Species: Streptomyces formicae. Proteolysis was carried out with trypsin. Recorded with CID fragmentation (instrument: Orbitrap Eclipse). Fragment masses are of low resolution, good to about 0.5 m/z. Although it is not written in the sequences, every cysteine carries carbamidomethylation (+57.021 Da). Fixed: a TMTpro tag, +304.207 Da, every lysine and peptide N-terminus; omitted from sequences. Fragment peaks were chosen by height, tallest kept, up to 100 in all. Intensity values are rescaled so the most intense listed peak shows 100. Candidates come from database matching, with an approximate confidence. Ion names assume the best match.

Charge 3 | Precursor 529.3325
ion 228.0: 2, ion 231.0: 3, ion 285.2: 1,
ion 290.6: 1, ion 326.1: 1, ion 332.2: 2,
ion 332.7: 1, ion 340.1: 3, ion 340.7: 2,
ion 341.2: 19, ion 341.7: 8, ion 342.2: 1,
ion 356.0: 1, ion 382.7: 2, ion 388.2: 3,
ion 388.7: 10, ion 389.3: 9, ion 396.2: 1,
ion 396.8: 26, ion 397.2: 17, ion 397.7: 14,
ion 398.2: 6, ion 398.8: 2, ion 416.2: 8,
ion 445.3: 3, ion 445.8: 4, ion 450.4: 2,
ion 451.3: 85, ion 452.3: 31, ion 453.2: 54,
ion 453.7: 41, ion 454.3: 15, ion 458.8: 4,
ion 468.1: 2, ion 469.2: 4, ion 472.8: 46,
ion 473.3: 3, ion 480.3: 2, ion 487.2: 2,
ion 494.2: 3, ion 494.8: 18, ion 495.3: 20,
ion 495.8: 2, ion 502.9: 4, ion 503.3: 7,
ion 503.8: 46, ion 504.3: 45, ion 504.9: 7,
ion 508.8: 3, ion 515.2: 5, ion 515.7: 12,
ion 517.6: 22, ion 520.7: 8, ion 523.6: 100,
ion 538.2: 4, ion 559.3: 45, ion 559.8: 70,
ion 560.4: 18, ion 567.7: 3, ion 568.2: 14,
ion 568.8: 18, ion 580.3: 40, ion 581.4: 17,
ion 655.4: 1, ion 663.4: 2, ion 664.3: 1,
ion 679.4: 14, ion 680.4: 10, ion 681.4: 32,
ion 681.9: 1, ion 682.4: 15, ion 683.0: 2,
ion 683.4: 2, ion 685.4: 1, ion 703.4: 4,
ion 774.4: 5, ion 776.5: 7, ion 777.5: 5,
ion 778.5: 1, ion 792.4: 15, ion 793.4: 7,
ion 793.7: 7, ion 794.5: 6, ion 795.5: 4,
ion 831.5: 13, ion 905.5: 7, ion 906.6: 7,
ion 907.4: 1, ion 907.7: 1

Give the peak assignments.
451.3: y1+
681.4: y3+
341.2: y3++
679.4: b3+
792.4: b4+
396.8: b4++
905.5: b5+
453.2: b5++
568.8: b7++
776.5: y4-H2O+
774.4: b4-H2O+
494.8: b6-H2O++ or y6-H2O++
503.8: y6++ or b6++
580.3: y2+ or b2+
523.6: precursor-H2O+++
793.4: b4+ isotope

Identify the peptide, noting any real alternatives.
  FQVILTEK [99%]

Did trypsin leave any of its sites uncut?
Missed sites: 0.

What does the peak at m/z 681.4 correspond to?
It is y3+ at m/z 681.4: the last 3 residues (TEK), charge 1+.

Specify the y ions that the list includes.
y1 and y3.

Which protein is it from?
Putative membrane protein (KY5_4048, A0A291QC33), residues 545 to 552.